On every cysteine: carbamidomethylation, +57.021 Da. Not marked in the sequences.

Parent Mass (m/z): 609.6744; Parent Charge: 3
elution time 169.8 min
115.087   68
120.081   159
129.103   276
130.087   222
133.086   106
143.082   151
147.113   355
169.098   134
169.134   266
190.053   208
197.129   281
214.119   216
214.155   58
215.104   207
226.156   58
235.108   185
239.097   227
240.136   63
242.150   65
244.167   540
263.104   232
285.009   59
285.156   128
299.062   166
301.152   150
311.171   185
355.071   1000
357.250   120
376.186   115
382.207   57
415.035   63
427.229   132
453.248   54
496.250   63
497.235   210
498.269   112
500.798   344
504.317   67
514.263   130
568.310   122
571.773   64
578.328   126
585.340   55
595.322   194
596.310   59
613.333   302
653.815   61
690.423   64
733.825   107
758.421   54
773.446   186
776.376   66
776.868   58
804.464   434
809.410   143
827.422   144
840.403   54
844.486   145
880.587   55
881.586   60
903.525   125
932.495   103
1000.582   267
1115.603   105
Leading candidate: QIASGGVVDPVNSVFLPK
Confidence in the match: high
Modifications: none
Chemical formula: C83H135N21O25
Share of listed intensity explained: 57%
Source protein: Desmoplakin (DSP, P15924)
Neutral mass: 1826.001 Da
Order not shown by the fragments: Q1-I2, A3-G6, S13-V14
Peaks accounted for:
120.081,Imm-F
129.103,y1-H2O
130.087,y1-NH3
147.113,y1
169.134,PV-CO internal
197.129,PV internal
214.119,VN internal
214.155,a2
215.104,VD internal
226.156,y2-H2O
242.150,b2
244.167,y2
301.152,VNS internal
311.171,PVN internal
357.250,y3
382.207,b4-H2O
496.250,b6-H2O
497.235,b6-NH3
500.798,y9++
504.317,y4
514.263,b6
585.340,a7
595.322,b7-H2O
596.310,b7-NH3
613.333,b7
690.423,y6
804.464,y7
809.410,b9-H2O
827.422,b9
903.525,y8
1000.582,y9
1115.603,y10

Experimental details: Taxonomy: Homo sapiens. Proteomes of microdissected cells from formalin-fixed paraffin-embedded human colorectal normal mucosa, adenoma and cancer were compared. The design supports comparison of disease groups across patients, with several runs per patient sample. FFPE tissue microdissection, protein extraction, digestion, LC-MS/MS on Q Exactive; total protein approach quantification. The sample: material: colorectal tissue, microdissected cells (FFPE); clinical group: cancer. Note that fragmentation was by HCD.